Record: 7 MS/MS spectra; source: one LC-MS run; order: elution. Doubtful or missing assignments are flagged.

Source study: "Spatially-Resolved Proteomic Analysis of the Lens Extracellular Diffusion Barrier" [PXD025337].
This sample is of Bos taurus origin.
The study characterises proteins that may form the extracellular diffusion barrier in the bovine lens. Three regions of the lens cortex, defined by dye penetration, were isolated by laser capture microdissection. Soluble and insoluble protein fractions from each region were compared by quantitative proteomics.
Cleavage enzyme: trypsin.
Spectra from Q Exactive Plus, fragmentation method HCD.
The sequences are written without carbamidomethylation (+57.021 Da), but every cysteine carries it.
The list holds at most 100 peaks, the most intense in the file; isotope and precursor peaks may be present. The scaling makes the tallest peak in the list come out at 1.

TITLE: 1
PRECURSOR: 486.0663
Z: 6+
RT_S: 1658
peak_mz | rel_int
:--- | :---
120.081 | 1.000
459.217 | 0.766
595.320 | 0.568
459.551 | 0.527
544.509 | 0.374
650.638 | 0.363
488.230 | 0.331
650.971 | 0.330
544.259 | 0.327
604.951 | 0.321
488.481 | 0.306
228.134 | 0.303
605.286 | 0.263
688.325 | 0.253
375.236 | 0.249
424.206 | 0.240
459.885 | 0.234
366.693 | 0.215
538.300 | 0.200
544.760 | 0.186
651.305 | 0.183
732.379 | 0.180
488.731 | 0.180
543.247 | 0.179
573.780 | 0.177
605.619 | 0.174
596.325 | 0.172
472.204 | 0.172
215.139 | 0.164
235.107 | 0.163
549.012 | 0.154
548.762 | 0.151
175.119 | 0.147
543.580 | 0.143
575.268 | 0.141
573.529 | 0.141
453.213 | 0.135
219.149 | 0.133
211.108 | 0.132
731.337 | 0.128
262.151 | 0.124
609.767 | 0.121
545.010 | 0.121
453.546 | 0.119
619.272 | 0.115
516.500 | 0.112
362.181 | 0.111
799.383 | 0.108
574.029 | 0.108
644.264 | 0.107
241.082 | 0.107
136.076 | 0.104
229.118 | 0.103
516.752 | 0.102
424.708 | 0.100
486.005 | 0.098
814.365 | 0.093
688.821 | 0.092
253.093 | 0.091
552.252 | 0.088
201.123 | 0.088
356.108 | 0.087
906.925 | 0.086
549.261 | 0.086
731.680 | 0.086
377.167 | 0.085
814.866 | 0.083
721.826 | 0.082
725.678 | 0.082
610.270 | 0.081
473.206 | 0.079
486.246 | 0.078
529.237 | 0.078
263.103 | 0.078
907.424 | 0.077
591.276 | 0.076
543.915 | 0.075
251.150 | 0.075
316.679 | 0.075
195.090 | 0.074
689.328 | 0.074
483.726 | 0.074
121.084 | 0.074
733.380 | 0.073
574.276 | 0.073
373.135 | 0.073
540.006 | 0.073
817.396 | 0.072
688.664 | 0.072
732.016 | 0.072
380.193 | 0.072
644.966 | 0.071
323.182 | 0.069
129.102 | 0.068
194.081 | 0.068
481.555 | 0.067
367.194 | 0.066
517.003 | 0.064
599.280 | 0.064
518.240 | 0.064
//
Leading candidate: VQEDFVEIHGKHN[Deamidated]ERQDDHGYISR picked at isotope +2
Confidence in the match: very likely
Theoretical neutral mass: 2908.3488 Da; Explained intensity: 62%; Order not fixed by the main ion series: V1-Q2, E3-D4, V6-I8, G10-K11, H12-N13, E14-D17
Fragment ions:
120.081: imm. F
121.084: imm. F isotope
136.076: imm. Y
175.119: y1
201.123: IS internal
211.108: b2-NH3
228.134: b2
229.118: VE internal
235.107: DF-CO internal
251.150: IH internal
253.093: HN[Deamidated] internal
262.151: y2
263.103: DF internal
323.182: HGK internal
362.181: EIH-H2O internal
366.693: y6++
367.194: y6++ isotope
373.135: QED internal
375.236: y3
380.193: EIH internal
424.206: y7++
424.708: y7++ isotope
459.217: y11+++
459.551: y11+++ isotope
459.885: y11+++ 2nd isotope
472.204: b4
473.206: b4 isotope
529.237: N[Deamidated]ERQ internal
538.300: y4
543.247: y13+++
543.580: y13+++ isotope
543.915: y13+++ 2nd isotope
591.276: a5
595.320: y5
596.325: y5 isotope
604.951: y15+++
605.286: y15+++ isotope
605.619: y15+++ 2nd isotope
619.272: b5
650.638: y16+++
650.971: y16+++ isotope
651.305: y16+++ 2nd isotope
688.325: y11++
688.821: y11++ isotope
689.328: y11++ 2nd isotope
732.379: y6
733.380: y6 isotope
814.365: y13++
814.866: y13++ isotope
906.925: y15++
907.424: y15++ isotope

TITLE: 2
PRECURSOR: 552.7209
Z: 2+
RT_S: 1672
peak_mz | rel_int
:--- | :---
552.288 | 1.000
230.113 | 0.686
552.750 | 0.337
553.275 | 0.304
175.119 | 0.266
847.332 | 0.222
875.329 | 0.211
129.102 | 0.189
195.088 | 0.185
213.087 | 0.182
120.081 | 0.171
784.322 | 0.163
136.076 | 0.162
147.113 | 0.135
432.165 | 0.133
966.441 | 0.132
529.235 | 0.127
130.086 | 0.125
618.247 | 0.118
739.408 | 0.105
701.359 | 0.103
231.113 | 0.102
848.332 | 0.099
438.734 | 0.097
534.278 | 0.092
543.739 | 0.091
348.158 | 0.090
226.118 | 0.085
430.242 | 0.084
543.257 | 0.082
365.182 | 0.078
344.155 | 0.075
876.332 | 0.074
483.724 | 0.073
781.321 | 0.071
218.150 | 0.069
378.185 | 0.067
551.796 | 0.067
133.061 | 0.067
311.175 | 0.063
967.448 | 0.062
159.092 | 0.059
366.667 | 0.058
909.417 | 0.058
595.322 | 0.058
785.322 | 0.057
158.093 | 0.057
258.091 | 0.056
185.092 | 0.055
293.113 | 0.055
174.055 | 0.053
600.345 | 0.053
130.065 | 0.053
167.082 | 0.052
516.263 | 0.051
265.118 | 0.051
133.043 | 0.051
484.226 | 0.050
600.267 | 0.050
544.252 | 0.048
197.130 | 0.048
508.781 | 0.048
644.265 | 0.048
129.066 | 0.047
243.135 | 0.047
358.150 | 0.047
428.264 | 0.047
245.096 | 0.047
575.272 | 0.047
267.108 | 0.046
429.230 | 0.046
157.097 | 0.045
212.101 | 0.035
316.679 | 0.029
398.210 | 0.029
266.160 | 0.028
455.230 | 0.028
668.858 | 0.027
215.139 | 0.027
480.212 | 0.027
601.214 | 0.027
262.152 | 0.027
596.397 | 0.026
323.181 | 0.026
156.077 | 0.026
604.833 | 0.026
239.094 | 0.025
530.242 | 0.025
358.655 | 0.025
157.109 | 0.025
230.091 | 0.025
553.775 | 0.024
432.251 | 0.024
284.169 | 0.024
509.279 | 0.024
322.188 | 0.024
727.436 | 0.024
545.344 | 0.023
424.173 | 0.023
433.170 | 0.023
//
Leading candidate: CDRWPCPN
Confidence in the match: very likely
Theoretical neutral mass: 1103.4277 Da; Explained intensity: 23%; Order not fixed by the main ion series: C1-R3
Fragment ions:
133.043: a1
133.061: y1
159.092: imm. W
212.101: y2-H2O
213.087: y2-NH3
230.113: y2
358.150: b5++
432.165: b3
433.170: b3 isotope
600.267: RWPC internal
601.214: b4-NH3
618.247: b4
847.332: a6
848.332: a6 isotope
875.329: b6
876.332: b6 isotope

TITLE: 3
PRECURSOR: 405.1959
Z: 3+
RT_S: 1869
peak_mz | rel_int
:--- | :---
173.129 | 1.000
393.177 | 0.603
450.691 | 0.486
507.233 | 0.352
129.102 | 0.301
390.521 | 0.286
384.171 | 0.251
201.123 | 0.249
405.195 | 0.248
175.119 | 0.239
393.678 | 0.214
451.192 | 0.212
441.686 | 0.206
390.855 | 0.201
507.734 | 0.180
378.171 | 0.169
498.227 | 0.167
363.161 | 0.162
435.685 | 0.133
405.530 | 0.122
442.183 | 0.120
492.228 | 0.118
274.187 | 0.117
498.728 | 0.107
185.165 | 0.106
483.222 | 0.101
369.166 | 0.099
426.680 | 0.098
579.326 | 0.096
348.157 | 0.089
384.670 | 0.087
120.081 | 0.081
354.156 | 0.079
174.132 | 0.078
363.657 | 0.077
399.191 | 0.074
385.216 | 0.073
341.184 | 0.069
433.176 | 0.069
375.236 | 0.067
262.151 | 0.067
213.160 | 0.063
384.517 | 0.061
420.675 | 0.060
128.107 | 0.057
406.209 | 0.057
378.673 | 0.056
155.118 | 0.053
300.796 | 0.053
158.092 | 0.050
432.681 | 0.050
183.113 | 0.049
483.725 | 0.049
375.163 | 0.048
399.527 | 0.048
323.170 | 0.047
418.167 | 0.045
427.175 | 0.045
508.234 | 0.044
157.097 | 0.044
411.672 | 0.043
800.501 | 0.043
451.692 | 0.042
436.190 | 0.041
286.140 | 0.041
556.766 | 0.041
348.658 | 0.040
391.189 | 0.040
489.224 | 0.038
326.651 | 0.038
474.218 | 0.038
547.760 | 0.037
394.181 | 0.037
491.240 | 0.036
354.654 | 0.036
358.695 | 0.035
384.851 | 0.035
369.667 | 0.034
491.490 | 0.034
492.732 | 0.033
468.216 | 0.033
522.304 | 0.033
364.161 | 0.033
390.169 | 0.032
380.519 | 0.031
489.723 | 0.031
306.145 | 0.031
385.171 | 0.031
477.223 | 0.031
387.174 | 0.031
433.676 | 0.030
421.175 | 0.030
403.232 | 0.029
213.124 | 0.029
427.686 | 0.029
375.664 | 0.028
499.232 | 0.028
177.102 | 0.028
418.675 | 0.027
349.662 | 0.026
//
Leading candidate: TVLDSGISEVR, carrying a calcium ion in place of two protons (+37.947 Da) at an undetermined site
Confidence in the match: very likely
Fragment ions:
158.092: y1-NH3
173.129: a2
174.132: a2 isotope
175.119: y1
183.113: b2-H2O
201.123: b2
274.187: y2
300.796: y8+++
385.216: y3-H2O
399.191: prec-H2O+++
399.527: prec-H2O+++ isotope
403.232: y3
405.195: prec+++
405.530: prec+++ isotope
441.686: y8-H2O++
442.183: y8-H2O++ isotope
450.691: y8++
451.192: y8++ isotope
451.692: y8++ 2nd isotope
498.227: y9-H2O++
498.728: y9-H2O++ isotope
499.232: y9-H2O++ 2nd isotope
507.233: y9++
507.734: y9++ isotope
508.234: y9++ 2nd isotope
547.760: y10-H2O++
556.766: y10++

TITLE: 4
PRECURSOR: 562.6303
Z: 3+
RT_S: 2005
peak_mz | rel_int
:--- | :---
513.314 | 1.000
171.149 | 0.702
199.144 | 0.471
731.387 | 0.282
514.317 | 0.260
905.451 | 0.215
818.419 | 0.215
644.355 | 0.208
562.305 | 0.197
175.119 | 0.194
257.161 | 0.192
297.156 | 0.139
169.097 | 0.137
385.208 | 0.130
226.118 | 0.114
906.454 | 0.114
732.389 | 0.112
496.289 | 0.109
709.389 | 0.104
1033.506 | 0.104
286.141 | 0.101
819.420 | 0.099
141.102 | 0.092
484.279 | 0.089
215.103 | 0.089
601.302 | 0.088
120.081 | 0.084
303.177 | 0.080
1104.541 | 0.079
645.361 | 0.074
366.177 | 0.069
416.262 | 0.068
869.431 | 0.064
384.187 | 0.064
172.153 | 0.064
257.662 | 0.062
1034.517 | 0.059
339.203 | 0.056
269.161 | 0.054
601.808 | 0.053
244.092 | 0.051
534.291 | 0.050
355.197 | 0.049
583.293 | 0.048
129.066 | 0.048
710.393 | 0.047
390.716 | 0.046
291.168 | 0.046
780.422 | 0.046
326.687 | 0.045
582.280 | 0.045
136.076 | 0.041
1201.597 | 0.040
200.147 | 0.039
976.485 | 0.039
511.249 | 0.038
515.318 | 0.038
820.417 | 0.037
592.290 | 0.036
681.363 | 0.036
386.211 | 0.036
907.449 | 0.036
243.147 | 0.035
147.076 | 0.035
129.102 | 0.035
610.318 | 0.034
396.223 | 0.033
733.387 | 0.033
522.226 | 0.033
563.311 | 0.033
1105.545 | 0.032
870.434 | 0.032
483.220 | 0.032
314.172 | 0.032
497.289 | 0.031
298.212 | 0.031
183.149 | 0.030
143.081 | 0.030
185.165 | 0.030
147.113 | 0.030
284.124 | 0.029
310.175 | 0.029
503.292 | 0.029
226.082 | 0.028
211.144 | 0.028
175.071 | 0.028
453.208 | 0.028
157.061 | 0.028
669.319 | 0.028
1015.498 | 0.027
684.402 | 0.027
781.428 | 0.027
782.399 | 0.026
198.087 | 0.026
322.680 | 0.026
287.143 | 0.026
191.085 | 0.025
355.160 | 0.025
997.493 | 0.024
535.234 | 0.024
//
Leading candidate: VVVDAPAGASSSMPLQR picked at isotope +1
Confidence in the match: near certain
Theoretical neutral mass: 1683.8614 Da; Explained intensity: 81%; Order not fixed by the main ion series: D4-A5
Fragment ions:
129.066: AG internal
141.102: AP-CO internal
147.076: SS-CO internal
157.061: SS-H2O internal
169.097: AP internal
171.149: a2
172.153: a2 isotope
175.071: SS internal
175.119: y1
183.149: PL-CO internal
199.144: b2
200.147: b2 isotope
211.144: PL internal
215.103: VD internal
226.118: PAG internal
257.161: y4++
257.662: y4++ isotope
284.124: DAP internal
286.141: VDA internal
287.143: VDA internal isotope
297.156: APAG internal
298.212: b3
303.177: y2
314.172: y5-NH3++
322.680: y5++
339.203: PLQ internal
355.160: DAPA internal
384.187: PAGAS internal
385.208: VVDA internal
386.211: VVDA internal isotope
416.262: y3
484.279: b5
496.289: y4-NH3
497.289: y4-NH3 isotope
513.314: y4
514.317: y4 isotope
515.318: y4 2nd isotope
601.302: y12++
601.808: y12++ isotope
644.355: y5
645.361: y5 isotope
709.389: b8
710.393: b8 isotope
731.387: y6
732.389: y6 isotope
733.387: y6 2nd isotope
780.422: b9
781.428: b9 isotope
818.419: y7
819.420: y7 isotope
820.417: y7 2nd isotope
905.451: y8
906.454: y8 isotope
907.449: y8 2nd isotope
976.485: y9
1015.498: y10-H2O
1033.506: y10
1034.517: y10 isotope
1104.541: y11
1105.545: y11 isotope
1201.597: y12

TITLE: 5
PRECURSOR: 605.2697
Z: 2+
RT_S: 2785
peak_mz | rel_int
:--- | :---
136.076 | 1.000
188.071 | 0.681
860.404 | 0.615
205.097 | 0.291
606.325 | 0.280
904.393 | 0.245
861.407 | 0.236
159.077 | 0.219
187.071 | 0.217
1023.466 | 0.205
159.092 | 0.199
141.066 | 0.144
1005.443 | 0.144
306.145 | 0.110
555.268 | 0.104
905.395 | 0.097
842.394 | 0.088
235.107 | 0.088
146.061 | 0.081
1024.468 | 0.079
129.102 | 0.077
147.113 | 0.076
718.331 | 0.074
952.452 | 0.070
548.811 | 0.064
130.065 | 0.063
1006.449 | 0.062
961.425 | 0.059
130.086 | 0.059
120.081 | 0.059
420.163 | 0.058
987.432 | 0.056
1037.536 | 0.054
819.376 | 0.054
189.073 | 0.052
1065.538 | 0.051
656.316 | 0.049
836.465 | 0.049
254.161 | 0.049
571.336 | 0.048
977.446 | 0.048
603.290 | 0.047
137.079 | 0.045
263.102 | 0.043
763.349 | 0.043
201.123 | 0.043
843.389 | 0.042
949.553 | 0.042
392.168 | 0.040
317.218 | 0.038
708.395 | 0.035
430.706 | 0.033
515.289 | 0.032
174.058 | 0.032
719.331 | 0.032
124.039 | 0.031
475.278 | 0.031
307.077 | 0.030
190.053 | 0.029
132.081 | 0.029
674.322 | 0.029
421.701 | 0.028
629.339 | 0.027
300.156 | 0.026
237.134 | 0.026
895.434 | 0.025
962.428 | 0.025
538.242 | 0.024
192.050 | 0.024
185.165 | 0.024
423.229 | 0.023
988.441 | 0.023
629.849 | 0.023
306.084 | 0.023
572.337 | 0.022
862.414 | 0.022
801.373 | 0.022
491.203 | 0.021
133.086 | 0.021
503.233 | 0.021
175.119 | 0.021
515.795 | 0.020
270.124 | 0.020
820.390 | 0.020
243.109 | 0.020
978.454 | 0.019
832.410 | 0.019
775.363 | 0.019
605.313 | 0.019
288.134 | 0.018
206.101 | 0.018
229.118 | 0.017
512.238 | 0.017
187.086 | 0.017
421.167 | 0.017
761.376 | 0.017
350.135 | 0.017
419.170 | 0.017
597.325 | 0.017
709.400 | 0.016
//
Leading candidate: GEYPRWDTW
Confidence in the match: near certain
Theoretical neutral mass: 1208.5251 Da; Explained intensity: 56%; Order not fixed by the main ion series: G1-E2, W6-D7
Fragment ions:
136.076: imm. Y
137.079: imm. Y isotope
159.077: a2
159.092: imm. W
187.071: b2
187.086: y1-H2O
205.097: y1
206.101: y1 isotope
254.161: PR internal
288.134: y2-H2O
306.145: y2
350.135: b3
421.701: y6-H2O++
430.706: y6++
512.238: y7++
555.268: PRWD internal
603.290: b5
656.316: PRWDT internal
763.349: y5
842.394: y6-H2O
860.404: y6
861.407: y6 isotope
862.414: y6 2nd isotope
904.393: b7
905.395: b7 isotope
977.446: a8
978.454: a8 isotope
987.432: b8-H2O
988.441: b8-H2O isotope
1005.443: b8
1006.449: b8 isotope
1023.466: y7
1024.468: y7 isotope

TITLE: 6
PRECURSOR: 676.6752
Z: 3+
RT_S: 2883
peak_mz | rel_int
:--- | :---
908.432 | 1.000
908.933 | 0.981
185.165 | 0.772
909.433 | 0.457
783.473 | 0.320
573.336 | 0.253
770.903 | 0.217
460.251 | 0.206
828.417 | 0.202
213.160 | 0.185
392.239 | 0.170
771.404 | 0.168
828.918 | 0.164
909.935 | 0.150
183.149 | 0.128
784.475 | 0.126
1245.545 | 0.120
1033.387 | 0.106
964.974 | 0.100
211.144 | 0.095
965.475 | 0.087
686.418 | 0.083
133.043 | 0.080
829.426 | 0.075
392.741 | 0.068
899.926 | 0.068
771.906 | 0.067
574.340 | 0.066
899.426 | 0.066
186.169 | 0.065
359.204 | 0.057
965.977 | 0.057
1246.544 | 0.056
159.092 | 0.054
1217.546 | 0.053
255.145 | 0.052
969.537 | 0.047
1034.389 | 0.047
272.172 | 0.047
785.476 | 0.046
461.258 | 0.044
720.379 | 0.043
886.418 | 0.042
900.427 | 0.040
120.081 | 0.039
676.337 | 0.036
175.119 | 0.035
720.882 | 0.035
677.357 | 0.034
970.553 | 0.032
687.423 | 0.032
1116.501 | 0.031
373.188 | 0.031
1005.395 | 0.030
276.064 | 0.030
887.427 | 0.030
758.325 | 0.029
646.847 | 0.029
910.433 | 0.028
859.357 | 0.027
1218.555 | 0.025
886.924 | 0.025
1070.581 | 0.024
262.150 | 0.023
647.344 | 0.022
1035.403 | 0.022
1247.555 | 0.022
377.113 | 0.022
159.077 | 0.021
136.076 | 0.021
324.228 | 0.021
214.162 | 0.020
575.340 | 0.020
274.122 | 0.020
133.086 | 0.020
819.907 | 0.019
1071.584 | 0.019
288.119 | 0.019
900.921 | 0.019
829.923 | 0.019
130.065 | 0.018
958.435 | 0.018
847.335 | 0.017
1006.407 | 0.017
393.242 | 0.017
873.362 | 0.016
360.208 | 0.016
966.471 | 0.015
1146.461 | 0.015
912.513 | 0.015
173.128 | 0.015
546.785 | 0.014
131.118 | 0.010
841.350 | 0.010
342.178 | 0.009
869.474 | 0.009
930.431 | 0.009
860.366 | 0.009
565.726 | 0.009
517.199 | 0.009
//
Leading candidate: no reliable match

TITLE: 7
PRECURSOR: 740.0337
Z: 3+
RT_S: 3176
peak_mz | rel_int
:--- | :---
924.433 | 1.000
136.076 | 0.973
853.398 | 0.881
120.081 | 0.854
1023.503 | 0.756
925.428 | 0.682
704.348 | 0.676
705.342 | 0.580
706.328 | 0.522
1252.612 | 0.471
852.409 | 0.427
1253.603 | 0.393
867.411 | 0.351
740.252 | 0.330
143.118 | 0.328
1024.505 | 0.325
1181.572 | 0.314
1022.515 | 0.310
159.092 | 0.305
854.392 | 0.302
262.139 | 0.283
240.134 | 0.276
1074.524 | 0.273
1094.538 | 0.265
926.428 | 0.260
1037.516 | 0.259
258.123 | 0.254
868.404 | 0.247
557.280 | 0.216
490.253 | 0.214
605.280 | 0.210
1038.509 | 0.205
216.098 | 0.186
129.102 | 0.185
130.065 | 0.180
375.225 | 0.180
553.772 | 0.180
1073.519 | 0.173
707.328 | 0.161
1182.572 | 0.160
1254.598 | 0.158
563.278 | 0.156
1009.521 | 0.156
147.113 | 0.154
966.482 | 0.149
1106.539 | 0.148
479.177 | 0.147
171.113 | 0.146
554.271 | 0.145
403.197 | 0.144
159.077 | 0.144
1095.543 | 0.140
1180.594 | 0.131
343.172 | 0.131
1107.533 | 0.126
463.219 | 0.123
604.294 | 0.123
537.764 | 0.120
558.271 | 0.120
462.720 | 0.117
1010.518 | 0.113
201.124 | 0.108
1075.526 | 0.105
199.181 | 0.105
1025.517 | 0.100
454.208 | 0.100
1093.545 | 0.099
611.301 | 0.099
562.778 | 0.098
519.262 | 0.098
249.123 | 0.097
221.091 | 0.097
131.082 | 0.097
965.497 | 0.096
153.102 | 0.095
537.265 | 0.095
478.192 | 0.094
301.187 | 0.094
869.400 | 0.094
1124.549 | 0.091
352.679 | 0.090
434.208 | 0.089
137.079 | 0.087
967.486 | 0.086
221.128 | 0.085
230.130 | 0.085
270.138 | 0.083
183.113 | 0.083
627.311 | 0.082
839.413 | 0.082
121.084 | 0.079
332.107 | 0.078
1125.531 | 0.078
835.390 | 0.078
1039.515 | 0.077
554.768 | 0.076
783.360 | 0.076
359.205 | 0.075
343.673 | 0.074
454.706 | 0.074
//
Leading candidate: RANNTFYGLSAGIFTN[Deamidated]DIDK
Confidence in the match: very likely
Theoretical neutral mass: 2217.0702 Da; Explained intensity: 68%; Order not fixed by the main ion series: R1-T5
Fragment ions:
120.081: imm. F
121.084: imm. F isotope
129.102: y1-H2O
131.082: SA-CO internal
136.076: imm. Y
137.079: imm. Y isotope
143.118: GL-CO internal
147.113: y1
159.077: SA internal
171.113: GL internal
183.113: LS-H2O internal
201.124: LS internal
216.098: NT internal
221.091: YG internal
221.128: TF-CO internal
249.123: TF internal
262.139: y2
270.138: b5-H2O++
332.107: TN[Deamidated]D internal
352.679: b6++
375.225: y3
434.208: b7++
454.208: b8-NH3++
454.706: b8-NH3++ isotope
462.720: b8++
463.219: b8++ isotope
479.177: FTN[Deamidated]D internal
490.253: y4
519.262: b9++
553.772: b10-H2O++
554.271: b10-H2O++ isotope
554.768: b10-H2O++ 2nd isotope
557.280: b5
562.778: b10++
605.280: y5
704.348: b6
706.328: y6
707.328: y6 isotope
835.390: y7-H2O
839.413: a7
853.398: y7
867.411: b7
924.433: b8
925.428: b8 isotope
926.428: b8 2nd isotope
966.482: y8
967.486: y8 isotope
1009.521: a9
1010.518: a9 isotope
1023.503: y9
1024.505: y9 isotope
1025.517: y9 2nd isotope
1037.516: b9
1094.538: y10
1095.543: y10 isotope
1106.539: b10-H2O
1107.533: b10-H2O isotope
1124.549: b10
1181.572: y11
1182.572: y11 isotope
1252.612: b12